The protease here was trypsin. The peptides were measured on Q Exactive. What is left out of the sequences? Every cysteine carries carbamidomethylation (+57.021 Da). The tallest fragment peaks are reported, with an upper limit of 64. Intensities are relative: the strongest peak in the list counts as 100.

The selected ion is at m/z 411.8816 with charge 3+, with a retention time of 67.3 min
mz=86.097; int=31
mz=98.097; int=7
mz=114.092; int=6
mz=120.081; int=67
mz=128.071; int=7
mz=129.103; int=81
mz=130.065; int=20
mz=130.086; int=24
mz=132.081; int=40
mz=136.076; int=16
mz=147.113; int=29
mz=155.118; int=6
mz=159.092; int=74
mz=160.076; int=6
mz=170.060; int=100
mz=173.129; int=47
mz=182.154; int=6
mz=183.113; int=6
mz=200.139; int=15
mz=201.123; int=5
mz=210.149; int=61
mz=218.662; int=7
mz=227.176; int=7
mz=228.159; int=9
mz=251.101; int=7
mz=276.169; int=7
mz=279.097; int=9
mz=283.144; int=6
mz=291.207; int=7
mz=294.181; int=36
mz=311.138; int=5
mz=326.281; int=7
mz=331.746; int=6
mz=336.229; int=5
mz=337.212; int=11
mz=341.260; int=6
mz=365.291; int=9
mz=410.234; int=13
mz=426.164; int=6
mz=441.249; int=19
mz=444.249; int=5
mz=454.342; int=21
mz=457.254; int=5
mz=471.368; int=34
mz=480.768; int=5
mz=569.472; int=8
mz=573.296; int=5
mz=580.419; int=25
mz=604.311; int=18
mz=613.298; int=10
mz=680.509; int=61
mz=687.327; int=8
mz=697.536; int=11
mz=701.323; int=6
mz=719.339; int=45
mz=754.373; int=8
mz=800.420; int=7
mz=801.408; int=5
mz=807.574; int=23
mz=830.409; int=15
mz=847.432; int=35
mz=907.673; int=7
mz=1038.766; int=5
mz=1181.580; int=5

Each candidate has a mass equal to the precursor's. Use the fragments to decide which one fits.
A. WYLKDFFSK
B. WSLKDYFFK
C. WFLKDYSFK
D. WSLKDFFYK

B, that is, WSLKDYFFK. Totals of matched b and y ions: 1 for A, 7 for B, 2 for C and 5 for D.

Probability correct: 0.99
Peak labels:
mz,ion
129.103,y1-H2O
159.092,W immonium
120.081,F immonium
719.339,y5
294.181,y2
847.432,y6
86.097,L/I immonium
147.113,y1
130.086,y1-NH3
441.249,y3
604.311,y4
136.076,Y immonium
830.409,y6-NH3
613.298,b5-NH3
276.169,y2-H2O
426.164,internal DYF
701.323,y5-H2O
480.768,y7++